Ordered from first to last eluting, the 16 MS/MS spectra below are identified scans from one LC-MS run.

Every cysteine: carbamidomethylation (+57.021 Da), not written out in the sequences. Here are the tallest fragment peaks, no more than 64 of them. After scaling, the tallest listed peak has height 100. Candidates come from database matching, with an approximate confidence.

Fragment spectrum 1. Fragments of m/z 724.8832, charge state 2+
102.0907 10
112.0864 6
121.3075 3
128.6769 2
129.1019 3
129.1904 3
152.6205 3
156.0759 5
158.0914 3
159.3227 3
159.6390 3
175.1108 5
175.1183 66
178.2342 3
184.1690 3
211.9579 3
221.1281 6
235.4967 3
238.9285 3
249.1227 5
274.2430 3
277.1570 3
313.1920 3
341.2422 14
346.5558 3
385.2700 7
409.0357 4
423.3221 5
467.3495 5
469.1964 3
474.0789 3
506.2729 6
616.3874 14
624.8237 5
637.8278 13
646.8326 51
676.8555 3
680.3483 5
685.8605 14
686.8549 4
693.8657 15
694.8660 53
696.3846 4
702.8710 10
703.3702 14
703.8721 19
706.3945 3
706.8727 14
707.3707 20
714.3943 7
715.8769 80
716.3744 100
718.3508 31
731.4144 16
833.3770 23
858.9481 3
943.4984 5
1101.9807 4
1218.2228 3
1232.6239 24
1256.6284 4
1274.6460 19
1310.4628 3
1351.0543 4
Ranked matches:
* TFTRPDDATLRR: 90%
Mods: none
Monoisotopic mass: 1447.7532 Da
Explained intensity: 51%
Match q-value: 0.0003
Fragment assignments: 112.0864 [immonium R-NH3]; 158.0914 [y1-NH3]; 175.1183 [y1]; 221.1281 [a2]; 249.1227 [b2]; 506.2729 [b4]; 616.3874 [y5]; 637.8278 [b11(2+)]; 714.3943 [y6-NH3]; 715.8769 [precursor-H2O(2+)]; 716.3744 [precursor-NH3(2+)]; 718.3508 [b6]; 731.4144 [y6]; 833.3770 [b7]; 943.4984 [y8]; 1256.6284 [b11-H2O]; 1274.6460 [b11]

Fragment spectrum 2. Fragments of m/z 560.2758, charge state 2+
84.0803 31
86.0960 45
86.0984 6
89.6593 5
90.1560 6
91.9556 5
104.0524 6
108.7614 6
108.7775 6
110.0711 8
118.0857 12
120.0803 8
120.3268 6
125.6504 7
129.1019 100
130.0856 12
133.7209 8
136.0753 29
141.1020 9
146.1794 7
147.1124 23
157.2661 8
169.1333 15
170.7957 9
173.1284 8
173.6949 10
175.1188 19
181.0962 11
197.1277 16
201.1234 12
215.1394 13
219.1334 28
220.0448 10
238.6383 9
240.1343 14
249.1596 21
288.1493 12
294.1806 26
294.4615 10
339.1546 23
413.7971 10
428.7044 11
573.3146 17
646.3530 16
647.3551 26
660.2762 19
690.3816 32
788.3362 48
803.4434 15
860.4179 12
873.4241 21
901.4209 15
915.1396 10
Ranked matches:
* MREENQLTV: 98%
Mods: none
Monoisotopic mass: 1118.5390 Da
Explained intensity: 25%
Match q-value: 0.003
Fragment assignments: 86.0960 [immonium L/I]; 104.0524 [immonium M]; 118.0857 [y1]; 201.1234 [y2-H2O]; 219.1334 [y2]; 288.1493 [b2]; 660.2762 [b5]; 788.3362 [b6]; 873.4241 [a7]; 901.4209 [b7]

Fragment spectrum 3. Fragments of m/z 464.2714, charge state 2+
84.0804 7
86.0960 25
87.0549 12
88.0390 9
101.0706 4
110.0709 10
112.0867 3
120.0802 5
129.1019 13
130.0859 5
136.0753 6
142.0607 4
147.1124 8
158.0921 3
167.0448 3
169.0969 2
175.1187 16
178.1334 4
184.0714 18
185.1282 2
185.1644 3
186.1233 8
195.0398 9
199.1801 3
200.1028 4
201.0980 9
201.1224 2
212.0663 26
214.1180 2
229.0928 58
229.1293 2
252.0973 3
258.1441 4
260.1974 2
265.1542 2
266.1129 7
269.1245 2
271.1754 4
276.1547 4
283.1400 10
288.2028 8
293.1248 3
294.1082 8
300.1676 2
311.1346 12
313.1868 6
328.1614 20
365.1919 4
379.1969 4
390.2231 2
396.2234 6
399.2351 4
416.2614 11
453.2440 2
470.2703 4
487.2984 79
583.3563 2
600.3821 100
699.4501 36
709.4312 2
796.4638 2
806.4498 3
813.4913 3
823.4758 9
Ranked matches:
* NNVIAQLR: 99%
Mods: none
Monoisotopic mass: 926.5298 Da
Explained intensity: 71%
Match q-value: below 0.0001
Fragment assignments: 86.0960 [immonium L/I]; 87.0549 [a1]; 101.0706 [immonium Q]; 112.0867 [immonium R-NH3]; 158.0921 [y1-NH3]; 175.1187 [y1]; 185.1282 [IA internal]; 186.1233 [NV-CO internal]; 200.1028 [AQ internal]; 201.0980 [a2]; 212.0663 [b2-NH3]; 214.1180 [NV internal]; 229.0928 [b2]; 271.1754 [y2-NH3]; 288.2028 [y2]; 300.1676 [a3]; 311.1346 [b3-NH3]; 313.1868 [IAQ internal]; 328.1614 [b3]; 399.2351 [y3-NH3]; 416.2614 [y3]; 470.2703 [y4-NH3]; 487.2984 [y4]; 583.3563 [y5-NH3]; 600.3821 [y5]; 699.4501 [y6]; 796.4638 [y7-NH3]; 813.4913 [y7]

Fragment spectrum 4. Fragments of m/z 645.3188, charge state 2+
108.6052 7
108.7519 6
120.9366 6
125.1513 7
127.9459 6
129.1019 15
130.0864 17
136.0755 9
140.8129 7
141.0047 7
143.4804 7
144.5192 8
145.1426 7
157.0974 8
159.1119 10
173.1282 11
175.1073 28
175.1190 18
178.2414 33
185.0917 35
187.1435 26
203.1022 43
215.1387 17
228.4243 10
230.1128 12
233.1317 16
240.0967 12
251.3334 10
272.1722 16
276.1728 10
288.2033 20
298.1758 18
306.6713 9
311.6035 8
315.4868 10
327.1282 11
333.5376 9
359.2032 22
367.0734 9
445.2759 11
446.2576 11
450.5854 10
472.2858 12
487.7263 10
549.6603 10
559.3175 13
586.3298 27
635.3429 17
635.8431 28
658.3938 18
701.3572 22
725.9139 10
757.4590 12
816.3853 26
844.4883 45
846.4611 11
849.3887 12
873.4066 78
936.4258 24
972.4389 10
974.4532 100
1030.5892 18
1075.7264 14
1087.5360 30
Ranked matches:
* TTLTGDDNLSPR: 99%
Mods: none
Monoisotopic mass: 1288.6259 Da
Explained intensity: 47%
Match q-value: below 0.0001
Fragment assignments: 175.1073 [a2]; 175.1190 [y1]; 185.0917 [b2-H2O]; 187.1435 [TL-CO internal]; 203.1022 [b2]; 215.1387 [TL internal]; 272.1722 [y2]; 298.1758 [b3-H2O]; 359.2032 [y3]; 472.2858 [y4]; 487.7263 [y9(2+)]; 586.3298 [y5]; 701.3572 [y6]; 816.3853 [y7]; 873.4066 [y8]; 974.4532 [y9]; 1087.5360 [y10]
Likely co-fragmented peptide: QESVSVVNGAGLK, 2+, precursor 644.35. Ions: 445.2759 [y5]; 559.3175 [y6]; 757.4590 [y8]; 844.4883 [y9]; 1030.5892 [y11]

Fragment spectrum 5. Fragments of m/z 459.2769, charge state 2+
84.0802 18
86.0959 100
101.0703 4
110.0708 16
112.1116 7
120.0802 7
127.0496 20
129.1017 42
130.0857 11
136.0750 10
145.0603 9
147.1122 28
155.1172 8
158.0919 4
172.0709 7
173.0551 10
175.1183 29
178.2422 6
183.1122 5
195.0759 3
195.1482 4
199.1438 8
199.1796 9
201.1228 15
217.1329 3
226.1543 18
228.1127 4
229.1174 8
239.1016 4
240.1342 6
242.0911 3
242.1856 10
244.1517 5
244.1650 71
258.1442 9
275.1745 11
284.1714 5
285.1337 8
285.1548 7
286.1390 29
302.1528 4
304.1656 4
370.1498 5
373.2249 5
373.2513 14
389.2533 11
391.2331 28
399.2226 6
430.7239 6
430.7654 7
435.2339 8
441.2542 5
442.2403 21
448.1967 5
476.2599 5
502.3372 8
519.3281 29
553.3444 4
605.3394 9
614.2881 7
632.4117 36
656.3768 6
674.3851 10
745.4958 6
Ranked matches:
* GDLLKFPK: 99%
Mods: none
Monoisotopic mass: 916.5382 Da
Explained intensity: 66%
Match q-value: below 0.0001
Fragment assignments: 84.0802 [immonium K-NH3]; 86.0959 [immonium L/I]; 120.0802 [immonium F]; 129.1017 [y1-H2O]; 130.0857 [y1-NH3]; 145.0603 [a2]; 147.1122 [y1]; 173.0551 [b2]; 201.1228 [DL-CO internal]; 226.1543 [y2-H2O]; 229.1174 [DL internal]; 242.1856 [LK internal]; 244.1650 [y2]; 258.1442 [a3]; 286.1390 [b3]; 373.2249 [y3-H2O]; 373.2513 [y6(2+)]; 389.2533 [LKF internal]; 391.2331 [y3]; 399.2226 [b4]; 430.7654 [y7(2+)]; 502.3372 [LLKF internal]; 519.3281 [y4]; 632.4117 [y5]; 656.3768 [b6-H2O]; 674.3851 [b6]; 745.4958 [y6]

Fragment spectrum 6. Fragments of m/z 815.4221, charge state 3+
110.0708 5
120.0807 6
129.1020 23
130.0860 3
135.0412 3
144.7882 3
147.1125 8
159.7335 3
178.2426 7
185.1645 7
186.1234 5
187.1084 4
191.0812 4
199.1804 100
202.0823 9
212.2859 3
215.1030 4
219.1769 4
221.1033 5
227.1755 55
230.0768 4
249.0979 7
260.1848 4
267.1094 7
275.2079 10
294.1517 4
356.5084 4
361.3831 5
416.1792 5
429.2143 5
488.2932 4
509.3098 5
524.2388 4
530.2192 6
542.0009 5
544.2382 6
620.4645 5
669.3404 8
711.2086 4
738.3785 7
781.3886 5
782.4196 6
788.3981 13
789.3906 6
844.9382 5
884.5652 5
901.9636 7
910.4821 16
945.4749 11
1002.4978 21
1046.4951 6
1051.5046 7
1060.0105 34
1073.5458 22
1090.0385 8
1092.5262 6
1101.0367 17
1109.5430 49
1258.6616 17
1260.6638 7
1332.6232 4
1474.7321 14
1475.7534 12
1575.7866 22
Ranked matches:
* LIVDNSNITSEGKYGAICSFKK: 99%
Mods: only the fixed ones
Monoisotopic mass: 2443.2417 Da
Explained intensity: 75%
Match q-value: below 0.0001
Fragment assignments: 120.0807 [immonium F]; 129.1020 [y1-H2O]; 130.0860 [y1-NH3]; 147.1125 [y1]; 186.1234 [GK internal]; 187.1084 [VD-CO internal]; 199.1804 [a2]; 202.0823 [NS internal]; 215.1030 [VD internal]; 227.1755 [b2]; 230.0768 [DN internal]; 275.2079 [y2]; 416.1792 [VDNS internal]; 509.3098 [y4]; 669.3404 [y5]; 738.3785 [b7-H2O]; 782.4196 [y6]; 788.3981 [y14(2+)]; 844.9382 [y15(2+)]; 901.9636 [y16(2+)]; 910.4821 [y8]; 945.4749 [y17(2+)]; 1002.4978 [y18(2+)]; 1051.5046 [y19-NH3(2+)]; 1060.0105 [y19(2+)]; 1073.5458 [y9]; 1101.0367 [y20-NH3(2+)]; 1109.5430 [y20(2+)]; 1258.6616 [y11]; 1474.7321 [y13]; 1575.7866 [y14]

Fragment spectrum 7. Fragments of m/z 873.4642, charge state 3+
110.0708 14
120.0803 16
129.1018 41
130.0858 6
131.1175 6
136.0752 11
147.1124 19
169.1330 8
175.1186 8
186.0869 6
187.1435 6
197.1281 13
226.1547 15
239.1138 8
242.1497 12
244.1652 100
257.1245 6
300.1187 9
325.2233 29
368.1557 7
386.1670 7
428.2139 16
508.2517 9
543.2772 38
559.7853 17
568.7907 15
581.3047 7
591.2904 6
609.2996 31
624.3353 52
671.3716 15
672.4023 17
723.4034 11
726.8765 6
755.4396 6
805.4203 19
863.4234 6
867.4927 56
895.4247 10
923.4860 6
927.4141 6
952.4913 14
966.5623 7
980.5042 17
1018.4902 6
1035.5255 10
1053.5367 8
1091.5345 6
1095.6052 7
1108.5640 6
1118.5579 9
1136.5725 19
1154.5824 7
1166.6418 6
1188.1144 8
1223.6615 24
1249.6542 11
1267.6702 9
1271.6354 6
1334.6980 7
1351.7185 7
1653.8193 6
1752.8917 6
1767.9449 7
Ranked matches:
* LQEHTPVFTTIQGAEVPVKPSDPK: 99%
Mods: none
Monoisotopic mass: 2617.3752 Da
Explained intensity: 80%
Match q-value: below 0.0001
Protein match: Chain-length determining protein (CTM59_02890, A0A2M8TM95)
Position in protein: 296-319
Fragment assignments: 110.0708 [immonium H]; 120.0803 [immonium F]; 129.1018 [y1-H2O]; 130.0858 [y1-NH3]; 147.1124 [y1]; 169.1330 [PV-CO internal]; 186.0869 [QG internal]; 197.1281 [PV internal]; 226.1547 [y2-H2O]; 239.1138 [HT internal]; 242.1497 [b2]; 244.1652 [y2]; 257.1245 [QGA internal]; 300.1187 [PSD internal]; 325.2233 [PVK internal]; 368.1557 [EHT internal]; 386.1670 [QGAE internal]; 428.2139 [y4-H2O]; 508.2517 [b4]; 543.2772 [y5]; 568.7907 [b10-H2O(2+)]; 581.3047 [a5]; 591.2904 [b5-H2O]; 609.2996 [b5]; 624.3353 [PVKPSD internal]; 671.3716 [y6]; 726.8765 [b13(2+)]; 805.4203 [b7]; 867.4927 [y8]; 952.4913 [b8]; 966.5623 [y9]; 1035.5255 [b9-H2O]; 1053.5367 [b9]; 1095.6052 [y10]; 1136.5725 [b10-H2O]; 1154.5824 [b10]; 1166.6418 [y11]; 1188.1144 [b22(2+)]; 1223.6615 [y12]; 1249.6542 [b11-H2O]; 1267.6702 [b11]; 1334.6980 [y13-NH3]; 1351.7185 [y13]

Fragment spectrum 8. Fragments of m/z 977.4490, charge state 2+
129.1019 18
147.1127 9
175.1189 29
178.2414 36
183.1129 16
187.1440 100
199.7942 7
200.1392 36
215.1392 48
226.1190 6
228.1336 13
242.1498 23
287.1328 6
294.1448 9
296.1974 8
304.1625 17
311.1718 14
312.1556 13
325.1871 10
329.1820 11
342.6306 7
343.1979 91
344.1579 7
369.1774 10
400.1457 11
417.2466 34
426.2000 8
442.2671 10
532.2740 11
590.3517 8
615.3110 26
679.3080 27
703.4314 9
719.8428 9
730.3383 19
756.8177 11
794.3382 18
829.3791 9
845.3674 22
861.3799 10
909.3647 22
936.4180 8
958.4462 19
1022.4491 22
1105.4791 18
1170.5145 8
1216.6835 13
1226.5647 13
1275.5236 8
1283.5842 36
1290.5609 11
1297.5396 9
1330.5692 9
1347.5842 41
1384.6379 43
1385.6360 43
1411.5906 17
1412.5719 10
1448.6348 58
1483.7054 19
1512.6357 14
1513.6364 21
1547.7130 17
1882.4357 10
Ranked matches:
* TIQVTGGQM(+15.99)LDDM(+15.99)DLER: 99%
Mods: oxidation on M9 and oxidation on M13
Monoisotopic mass: 1952.8819 Da
Explained intensity: 62%
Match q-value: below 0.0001
Protein match: Elongation factor 4 (lepA, A0A2D3L8F6)
Position in protein: 30-46
Fragment assignments: 175.1189 [y1]; 187.1440 [a2]; 215.1392 [b2]; 287.1328 [y2-NH3]; 304.1625 [y2]; 311.1718 [QVT-H2O internal]; 325.1871 [b3-H2O]; 329.1820 [QVT internal]; 343.1979 [b3]; 344.1579 [TGGQ internal]; 417.2466 [y3]; 442.2671 [b4]; 532.2740 [y4]; 615.3110 [y5-CH4SO]; 679.3080 [y5]; 730.3383 [y6-CH4SO]; 756.8177 [y13(2+)]; 794.3382 [y6]; 845.3674 [y7-CH4SO]; 861.3799 [y15-H2O(2+)]; 909.3647 [y7]; 958.4462 [y8-CH4SO]; 1022.4491 [y8]; 1105.4791 [y9-CH4SO]; 1290.5609 [y11-CH4SO]; 1297.5396 [y10]; 1347.5842 [y12-CH4SO]; 1411.5906 [y12]; 1448.6348 [y13-CH4SO]; 1512.6357 [y13]; 1513.6364 [y13 isotope]; 1547.7130 [y14-CH4SO]

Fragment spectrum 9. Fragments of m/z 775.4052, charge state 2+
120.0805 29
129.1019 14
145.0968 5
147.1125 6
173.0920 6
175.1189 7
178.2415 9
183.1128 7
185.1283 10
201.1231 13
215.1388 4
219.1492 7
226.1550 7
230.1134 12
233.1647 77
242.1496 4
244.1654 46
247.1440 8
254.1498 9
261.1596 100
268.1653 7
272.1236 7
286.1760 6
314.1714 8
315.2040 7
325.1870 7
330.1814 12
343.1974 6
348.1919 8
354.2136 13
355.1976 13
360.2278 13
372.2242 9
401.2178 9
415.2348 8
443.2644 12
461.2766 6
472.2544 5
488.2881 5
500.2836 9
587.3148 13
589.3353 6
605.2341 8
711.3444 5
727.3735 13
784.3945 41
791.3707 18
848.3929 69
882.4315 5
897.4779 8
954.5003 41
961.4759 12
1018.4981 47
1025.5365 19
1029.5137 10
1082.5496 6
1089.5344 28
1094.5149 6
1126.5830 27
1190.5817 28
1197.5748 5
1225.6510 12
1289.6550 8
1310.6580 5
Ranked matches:
* LFVTAGLGGM(+15.99)SGAQPK: 99%
Mods: oxidation on M10
Monoisotopic mass: 1548.7970 Da
Explained intensity: 84%
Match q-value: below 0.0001
Protein match: Urocanate hydratase (hutU, A0A2A6EE48)
Position in protein: 242-257
Fragment assignments: 120.0805 [immonium F]; 129.1019 [y1-H2O]; 145.0968 [TA-CO internal]; 147.1125 [y1]; 173.0920 [TA internal]; 183.1128 [VT-H2O internal]; 201.1231 [VT internal]; 219.1492 [FV-CO internal]; 226.1550 [y2-H2O]; 230.1134 [TAG internal]; 233.1647 [a2]; 242.1496 [AGL internal]; 244.1654 [y2]; 247.1440 [FV internal]; 261.1596 [b2]; 330.1814 [FVT-H2O internal]; 343.1974 [TAGL internal]; 348.1919 [FVT internal]; 354.2136 [y3-H2O]; 355.1976 [y3-NH3]; 360.2278 [b3]; 372.2242 [y3]; 443.2644 [y4]; 461.2766 [b4]; 500.2836 [y5]; 587.3148 [y6]; 589.3353 [b6]; 727.3735 [y8-CH4SO]; 784.3945 [y9-CH4SO]; 791.3707 [y8]; 848.3929 [y9]; 897.4779 [y10-CH4SO]; 954.5003 [y11-CH4SO]; 961.4759 [y10]; 1018.4981 [y11]; 1025.5365 [y12-CH4SO]; 1089.5344 [y12]; 1126.5830 [y13-CH4SO]; 1190.5817 [y13]; 1225.6510 [y14-CH4SO]; 1289.6550 [y14]

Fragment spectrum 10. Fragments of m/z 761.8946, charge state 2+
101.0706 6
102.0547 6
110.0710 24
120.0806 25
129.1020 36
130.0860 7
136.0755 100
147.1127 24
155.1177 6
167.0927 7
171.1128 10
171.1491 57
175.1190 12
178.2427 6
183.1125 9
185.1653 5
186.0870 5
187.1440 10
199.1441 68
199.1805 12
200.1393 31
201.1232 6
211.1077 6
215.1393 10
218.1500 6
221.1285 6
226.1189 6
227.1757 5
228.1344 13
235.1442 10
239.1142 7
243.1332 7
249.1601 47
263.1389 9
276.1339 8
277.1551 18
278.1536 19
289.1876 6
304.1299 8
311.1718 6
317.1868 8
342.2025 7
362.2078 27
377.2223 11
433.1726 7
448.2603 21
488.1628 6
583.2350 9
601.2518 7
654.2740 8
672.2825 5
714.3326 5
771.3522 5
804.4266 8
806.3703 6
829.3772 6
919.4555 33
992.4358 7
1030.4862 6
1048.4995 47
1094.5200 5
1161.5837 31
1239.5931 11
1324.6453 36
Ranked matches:
* VVYLEDENIAVMK: 99%
Mods: none
Monoisotopic mass: 1521.7749 Da
Explained intensity: 70%
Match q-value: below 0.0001
Protein match: Glutamine--fructose-6-phosphate aminotransferase [isomerizing] (glmS, A0A1P8JKJ2)
Position in protein: 208-220
Fragment assignments: 102.0547 [immonium E]; 129.1020 [y1-H2O]; 130.0860 [y1-NH3]; 136.0755 [immonium Y]; 147.1127 [y1]; 171.1128 [AV internal]; 171.1491 [a2]; 199.1441 [b2]; 200.1393 [NI-CO internal]; 215.1393 [LE-CO internal]; 228.1344 [NI internal]; 235.1442 [VY-CO internal]; 243.1332 [LE internal]; 249.1601 [YL-CO internal]; 263.1389 [VY internal]; 277.1551 [YL internal]; 278.1536 [y2]; 362.2078 [b3]; 377.2223 [y3]; 448.2603 [y4]; 488.1628 [EDEN internal]; 804.4266 [y7]; 919.4555 [y8]; 1030.4862 [y9-H2O]; 1048.4995 [y9]; 1161.5837 [y10]; 1324.6453 [y11]

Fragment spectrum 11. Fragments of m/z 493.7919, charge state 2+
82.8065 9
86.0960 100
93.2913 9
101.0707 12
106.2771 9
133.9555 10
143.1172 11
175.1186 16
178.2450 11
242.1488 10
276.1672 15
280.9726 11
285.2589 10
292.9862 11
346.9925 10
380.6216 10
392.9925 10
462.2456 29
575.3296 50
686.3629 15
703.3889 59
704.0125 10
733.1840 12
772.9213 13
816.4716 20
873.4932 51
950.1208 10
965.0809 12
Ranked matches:
* LGLQLWTR: 99%
Mods: none
Monoisotopic mass: 985.5709 Da
Explained intensity: 70%
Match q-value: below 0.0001
Fragment assignments: 86.0960 [immonium L/I]; 101.0707 [immonium Q]; 143.1172 [a2]; 175.1186 [y1]; 242.1488 [LQ internal]; 276.1672 [y2]; 462.2456 [y3]; 575.3296 [y4]; 686.3629 [y5-NH3]; 703.3889 [y5]; 816.4716 [y6]; 873.4932 [y7]

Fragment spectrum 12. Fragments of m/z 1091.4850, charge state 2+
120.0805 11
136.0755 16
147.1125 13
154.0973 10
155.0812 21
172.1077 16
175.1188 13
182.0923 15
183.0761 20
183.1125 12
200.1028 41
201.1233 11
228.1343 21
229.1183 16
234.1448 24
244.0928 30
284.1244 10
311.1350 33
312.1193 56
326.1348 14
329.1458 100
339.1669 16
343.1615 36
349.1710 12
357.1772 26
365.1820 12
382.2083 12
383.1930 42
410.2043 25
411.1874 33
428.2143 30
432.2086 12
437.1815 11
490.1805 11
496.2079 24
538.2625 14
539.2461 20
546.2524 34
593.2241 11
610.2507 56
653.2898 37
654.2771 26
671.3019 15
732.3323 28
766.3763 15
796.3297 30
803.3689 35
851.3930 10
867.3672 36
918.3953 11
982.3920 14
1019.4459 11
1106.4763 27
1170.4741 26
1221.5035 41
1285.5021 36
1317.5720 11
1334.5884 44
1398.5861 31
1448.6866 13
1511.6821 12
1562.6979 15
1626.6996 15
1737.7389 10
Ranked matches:
* QAEVQDIIDSTDAWNM(+15.99)DSK: 99%
Mods: oxidation on M16
Monoisotopic mass: 2180.9532 Da
Explained intensity: 85%
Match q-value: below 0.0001
Protein match: Energy-dependent translational throttle protein EttA (ettA, A0A246EX97)
Position in protein: 136-154
Fragment assignments: 147.1125 [y1]; 172.1077 [a2]; 182.0923 [b2-H2O]; 183.0761 [b2-NH3]; 200.1028 [b2]; 201.1233 [EV-CO internal]; 228.1343 [VQ internal]; 229.1183 [EV internal]; 234.1448 [y2]; 244.0928 [QD internal]; 311.1350 [b3-H2O]; 312.1193 [b3-NH3]; 329.1458 [b3]; 339.1669 [EVQ-H2O internal]; 343.1615 [VQD internal]; 349.1710 [y3]; 357.1772 [EVQ internal]; 410.2043 [b4-H2O]; 411.1874 [b4-NH3]; 428.2143 [b4]; 432.2086 [y4-CH4SO]; 496.2079 [y4]; 538.2625 [b5-H2O]; 539.2461 [b5-NH3]; 546.2524 [y5-CH4SO]; 593.2241 [y5-NH3]; 610.2507 [y5]; 653.2898 [b6-H2O]; 654.2771 [b6-NH3]; 671.3019 [b6]; 732.3323 [y6-CH4SO]; 766.3763 [b7-H2O]; 796.3297 [y6]; 803.3689 [y7-CH4SO]; 867.3672 [y7]; 918.3953 [y8-CH4SO]; 982.3920 [y8]; 1019.4459 [y9-CH4SO]; 1106.4763 [y10-CH4SO]; 1170.4741 [y10]; 1221.5035 [y11-CH4SO]; 1285.5021 [y11]; 1334.5884 [y12-CH4SO]; 1398.5861 [y12]; 1511.6821 [y13]; 1562.6979 [y14-CH4SO]; 1626.6996 [y14]; 1737.7389 [y15-NH3]

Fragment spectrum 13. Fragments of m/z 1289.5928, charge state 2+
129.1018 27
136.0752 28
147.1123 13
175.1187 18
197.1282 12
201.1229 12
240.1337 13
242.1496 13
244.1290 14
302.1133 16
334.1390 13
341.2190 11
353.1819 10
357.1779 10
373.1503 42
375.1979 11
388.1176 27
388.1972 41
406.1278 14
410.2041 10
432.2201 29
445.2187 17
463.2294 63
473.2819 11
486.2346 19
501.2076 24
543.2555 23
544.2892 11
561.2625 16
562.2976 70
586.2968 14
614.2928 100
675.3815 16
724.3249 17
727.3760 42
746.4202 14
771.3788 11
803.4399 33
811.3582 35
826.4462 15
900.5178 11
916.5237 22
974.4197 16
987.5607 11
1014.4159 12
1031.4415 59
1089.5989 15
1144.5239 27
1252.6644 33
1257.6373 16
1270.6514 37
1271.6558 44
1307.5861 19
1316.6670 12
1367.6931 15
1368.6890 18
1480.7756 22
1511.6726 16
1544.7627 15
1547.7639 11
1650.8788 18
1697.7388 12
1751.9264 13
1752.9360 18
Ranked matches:
* LSSTYTIDGEGFYIGYSYEGNNK: 90%
Mods: none
Monoisotopic mass: 2577.1547 Da
Explained intensity: 28%
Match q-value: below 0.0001
Protein match: Secretion protein (CTM53_06745, A0AAJ3RT95)
Position in protein: 108-130
Fragment assignments: 129.1018 [y1-H2O]; 136.0752 [immonium Y]; 147.1123 [y1]; 201.1229 [b2]; 244.1290 [y2-NH3]; 334.1390 [EGF internal]; 375.1979 [y3]; 432.2201 [y4]; 543.2555 [y5-H2O]; 561.2625 [y5]; 724.3249 [y6]; 811.3582 [y7]; 974.4197 [y8]; 1014.4159 [y9-NH3]; 1031.4415 [y9]; 1144.5239 [y10]; 1307.5861 [y11]; 1511.6726 [y13]; 1697.7388 [y15]

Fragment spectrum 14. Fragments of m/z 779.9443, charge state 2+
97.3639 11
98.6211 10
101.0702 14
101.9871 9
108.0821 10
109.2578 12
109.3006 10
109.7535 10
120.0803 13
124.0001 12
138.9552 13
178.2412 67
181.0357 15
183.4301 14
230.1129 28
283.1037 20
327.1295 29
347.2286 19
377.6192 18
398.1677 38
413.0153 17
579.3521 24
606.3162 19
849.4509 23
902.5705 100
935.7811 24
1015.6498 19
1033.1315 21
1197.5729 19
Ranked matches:
* QTNAEIPIIFLTAK: 90%
Mods: none
Monoisotopic mass: 1557.8766 Da
Explained intensity: 45%
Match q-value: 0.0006
Fragment assignments: 101.0702 [a1]; 120.0803 [immonium F]; 230.1129 [b2]; 327.1295 [b3-NH3]; 398.1677 [b4-NH3]; 579.3521 [y5]; 849.4509 [b8-H2O]; 902.5705 [y8]; 1015.6498 [y9]

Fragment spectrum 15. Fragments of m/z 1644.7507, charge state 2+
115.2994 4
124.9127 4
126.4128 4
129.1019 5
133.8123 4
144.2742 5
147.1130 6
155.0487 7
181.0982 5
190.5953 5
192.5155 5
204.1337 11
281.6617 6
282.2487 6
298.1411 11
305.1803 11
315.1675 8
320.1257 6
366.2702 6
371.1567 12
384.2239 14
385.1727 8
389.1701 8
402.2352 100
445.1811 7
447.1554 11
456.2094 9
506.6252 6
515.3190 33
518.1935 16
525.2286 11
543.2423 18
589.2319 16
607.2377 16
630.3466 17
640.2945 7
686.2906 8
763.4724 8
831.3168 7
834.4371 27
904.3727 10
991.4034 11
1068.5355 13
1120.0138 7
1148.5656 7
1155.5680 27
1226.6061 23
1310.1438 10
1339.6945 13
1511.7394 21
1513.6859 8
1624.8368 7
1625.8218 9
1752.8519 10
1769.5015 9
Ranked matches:
* SETAM(+15.99)APEASPSM(+15.99)DVGALGDIASSFGFDLPTGK: 99%
Mods: oxidation on M5 and oxidation on M13
Monoisotopic mass: 3287.4850 Da
Explained intensity: 72%
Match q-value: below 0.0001
Fragment assignments: 129.1019 [y1-H2O]; 147.1130 [y1]; 204.1337 [y2]; 298.1411 [APE internal]; 305.1803 [y3]; 320.1257 [TAM(+15.99) internal]; 371.1567 [b4-H2O]; 384.2239 [y4-H2O]; 385.1727 [PEAS internal]; 389.1701 [b4]; 402.2352 [y4]; 447.1554 [PSM(+15.99)D internal]; 515.3190 [y5]; 518.1935 [b5-H2O]; 543.2423 [b6-CH4SO]; 589.2319 [b6-H2O]; 607.2377 [b6]; 630.3466 [y6]; 640.2945 [b7-CH4SO]; 834.4371 [y8]; 904.3727 [b9]; 991.4034 [b10]; 1068.5355 [y10]; 1155.5680 [y11]; 1226.6061 [y12]; 1339.6945 [y13]; 1511.7394 [y15]; 1624.8368 [y16]

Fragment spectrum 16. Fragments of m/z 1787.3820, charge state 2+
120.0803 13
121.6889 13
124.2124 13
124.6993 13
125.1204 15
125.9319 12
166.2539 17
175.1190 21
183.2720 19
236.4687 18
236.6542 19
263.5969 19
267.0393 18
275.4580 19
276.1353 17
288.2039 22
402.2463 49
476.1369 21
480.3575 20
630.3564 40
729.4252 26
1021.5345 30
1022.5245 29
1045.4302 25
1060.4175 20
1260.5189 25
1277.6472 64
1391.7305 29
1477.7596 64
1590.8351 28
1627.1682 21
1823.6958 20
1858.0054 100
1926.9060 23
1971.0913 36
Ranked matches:
* DDTGQFQNGVNTPNDLPGLLSLGAQYEVLDNLR: 90%
Mods: none
Monoisotopic mass: 3572.7383 Da
Explained intensity: 63%
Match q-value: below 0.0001
Fragment assignments: 120.0803 [immonium F]; 175.1190 [y1]; 276.1353 [QF internal]; 288.2039 [y2]; 402.2463 [y3]; 630.3564 [y5]; 729.4252 [y6]; 1021.5345 [y8]; 1045.4302 [b10-NH3]; 1260.5189 [b12-NH3]; 1277.6472 [y11]; 1391.7305 [y26(2+)]; 1477.7596 [y13]; 1590.8351 [y14]; 1858.0054 [y17]; 1971.0913 [y18]

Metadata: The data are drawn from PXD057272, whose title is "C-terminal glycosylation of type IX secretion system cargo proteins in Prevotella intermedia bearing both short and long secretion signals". The biological source of the sample is Prevotella intermedia ATCC 25611 = DSM 20706. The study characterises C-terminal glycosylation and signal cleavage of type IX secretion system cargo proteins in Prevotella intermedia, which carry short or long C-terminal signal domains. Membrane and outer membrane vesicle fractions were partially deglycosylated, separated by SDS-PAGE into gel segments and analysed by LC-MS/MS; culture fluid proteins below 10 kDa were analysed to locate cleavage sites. The sample: strain: ATCC 25611; medium: brain-heart infusion and tryptic soy broth with hemin, vitamin K and cysteine; time: 24 h growth. The digest was prepared with trypsin. Spectra were acquired on Orbitrap Fusion Lumos.